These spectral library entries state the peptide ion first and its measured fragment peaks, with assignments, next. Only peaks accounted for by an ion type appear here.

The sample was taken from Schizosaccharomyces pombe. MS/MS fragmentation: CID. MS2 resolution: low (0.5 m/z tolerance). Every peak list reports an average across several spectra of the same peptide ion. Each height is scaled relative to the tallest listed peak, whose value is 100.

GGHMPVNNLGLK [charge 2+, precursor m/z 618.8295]
234.20 7 b3-H2O
252.10 15 b3
383.20 12 b4
384.40 2 b4 M+1
493.40 3 y9²⁺
544.40 3 y5
561.90 17 y10²⁺
579.20 3 b6
590.40 3 y11²⁺
658.60 3 y6
757.60 3 y7
854.60 100 y8
855.60 40 y8 M+1
977.60 2 b10
985.60 21 y9
986.60 8 y9 M+1
Confidence in the match: 99%

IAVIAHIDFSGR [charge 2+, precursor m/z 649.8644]
256.20 3 a3
284.10 12 b3
319.30 3 y3
369.30 7 a4
397.30 3 b4
416.30 19 y7²⁺
440.40 3 a5
451.80 13 y8²⁺
466.30 52 y4
467.30 8 y4 M+1
468.30 4 b5
508.40 29 y9²⁺
558.00 47 y10²⁺
577.40 5 a6
581.30 46 y5
582.30 9 y5 M+1
593.40 16 y11²⁺
605.40 26 b6
606.40 6 b6 M+1
640.70 24 precursor-H2O²⁺
694.30 46 y6
695.40 12 y6 M+1
718.40 20 b7
719.50 6 b7 M+1
831.40 100 y7
832.50 33 y7 M+1
833.50 28 b8
834.50 9 b8 M+1
902.40 83 y8
903.50 26 y8 M+1
980.50 5 b9
1015.50 25 y9
1016.50 9 y9 M+1
1114.60 6 y10
Confidence in the match: 99%

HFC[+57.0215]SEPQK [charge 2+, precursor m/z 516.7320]
257.20 24 a2 or y2-H2O
285.10 67 b2
372.20 64 y3
373.20 10 y3 M+1
427.20 10 b3-H2O
445.00 7 b3
448.30 8 y7²⁺
507.50 88 precursor-H2O²⁺
532.20 5 b4
588.40 17 y5
643.30 25 b5-H2O
644.30 6 b5-H2O M+1
661.30 68 b5
662.20 21 b5 M+1
731.30 10 y6-NH3
748.30 100 y6
749.30 31 y6 M+1
869.30 4 b7-NH3
886.30 23 b7
887.40 15 b7 M+1
895.40 65 y7
896.40 22 y7 M+1
Confidence in the match: 99%